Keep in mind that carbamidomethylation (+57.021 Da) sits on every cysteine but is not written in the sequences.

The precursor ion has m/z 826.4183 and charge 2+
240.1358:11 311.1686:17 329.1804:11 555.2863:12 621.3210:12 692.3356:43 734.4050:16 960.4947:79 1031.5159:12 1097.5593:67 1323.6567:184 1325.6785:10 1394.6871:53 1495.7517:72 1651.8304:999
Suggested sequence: GVTAPEHPEIMAMLR
ID confidence: very strong, 99%
Modified residues: none
Molecular formula: C71H118N20O21S2
Theoretical neutral mass: 1650.8222 Da
Matched intensity: 99%
Neutral mass: 1650.822 Da
Termini: one end was not made by the enzyme
Peak annotations:
b3-H2O	240.1358
b4-H2O	311.1686
b4	329.1804
y5	621.3210
b7	692.3356
y6	734.4050
y8	960.4947
b10	1031.5159
y9	1097.5593
y11	1323.6567
y12	1394.6871
y13	1495.7517
p	1651.8304

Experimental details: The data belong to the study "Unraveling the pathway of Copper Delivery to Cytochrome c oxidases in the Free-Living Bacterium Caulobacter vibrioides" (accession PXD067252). organism=Caulobacter vibrioides NA1000. Sample conditions: strain: NA1000; material: whole cells. The peptides result from digestion with trypsin. Measurements were performed with timsTOF Pro as the instrument.